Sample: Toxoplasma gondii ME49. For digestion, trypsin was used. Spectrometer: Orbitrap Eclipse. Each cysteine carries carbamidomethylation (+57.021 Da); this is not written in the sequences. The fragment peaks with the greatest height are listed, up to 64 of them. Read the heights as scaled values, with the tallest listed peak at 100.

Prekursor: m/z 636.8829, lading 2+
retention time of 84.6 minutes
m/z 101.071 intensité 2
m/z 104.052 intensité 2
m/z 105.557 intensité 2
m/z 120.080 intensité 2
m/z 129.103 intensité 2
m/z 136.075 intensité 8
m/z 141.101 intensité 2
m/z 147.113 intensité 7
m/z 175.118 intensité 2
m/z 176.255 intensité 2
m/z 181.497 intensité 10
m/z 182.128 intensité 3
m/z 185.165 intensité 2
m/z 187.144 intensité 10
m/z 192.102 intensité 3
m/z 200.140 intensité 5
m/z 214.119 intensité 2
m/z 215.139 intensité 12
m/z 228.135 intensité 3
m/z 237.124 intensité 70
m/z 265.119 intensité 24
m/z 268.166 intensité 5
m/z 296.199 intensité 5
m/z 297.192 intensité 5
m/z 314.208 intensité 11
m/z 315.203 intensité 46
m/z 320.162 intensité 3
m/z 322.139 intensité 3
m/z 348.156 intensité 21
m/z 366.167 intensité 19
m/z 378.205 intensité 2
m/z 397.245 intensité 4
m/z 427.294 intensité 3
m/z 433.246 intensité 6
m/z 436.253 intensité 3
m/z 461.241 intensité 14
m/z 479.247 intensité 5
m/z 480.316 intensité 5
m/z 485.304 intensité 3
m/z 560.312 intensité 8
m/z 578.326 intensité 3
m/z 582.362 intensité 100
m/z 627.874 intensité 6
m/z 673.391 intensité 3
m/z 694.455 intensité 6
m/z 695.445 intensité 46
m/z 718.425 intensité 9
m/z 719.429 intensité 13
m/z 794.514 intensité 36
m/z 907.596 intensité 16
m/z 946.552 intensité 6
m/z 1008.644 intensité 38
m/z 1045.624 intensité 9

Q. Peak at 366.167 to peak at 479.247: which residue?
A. It works out to 113.080, which fits leucine or isoleucine (L/I) (residue mass 113.084).

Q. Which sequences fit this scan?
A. TYTLVIPGLPAK
Match confidence: secure

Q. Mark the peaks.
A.
y1 +K: 147.113
y3 +PA: 315.203
y5 +GL: 485.304
y6 +P: 582.362
y7 +I: 695.445
y8 +V: 794.514
y9 +L: 907.596
y10 +T: 1008.644
b2 +TY: 265.119
b3 +T: 366.167
b4 +L: 479.247
y1-H2O: 129.103
y2-H2O: 200.140
y3-H2O: 297.192
b3-H2O: 348.156
b4-H2O: 461.241
b5-H2O: 560.312
b6-H2O: 673.391
a2: 237.124
prec-H2O++: 627.874
int TL-CO: 187.144
int TL: 215.139
int IPG: 268.166
int TLV-H2O: 296.199
int TLV: 314.208
int YTL: 378.205
int TLVI: 427.294
int PGLPA: 436.253
immonium Y: 136.075

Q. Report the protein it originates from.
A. SAG-related sequence SRS44 (SRS44, S8EZL1), residues 176 to 187.

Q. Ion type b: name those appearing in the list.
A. b2, b3 and b4.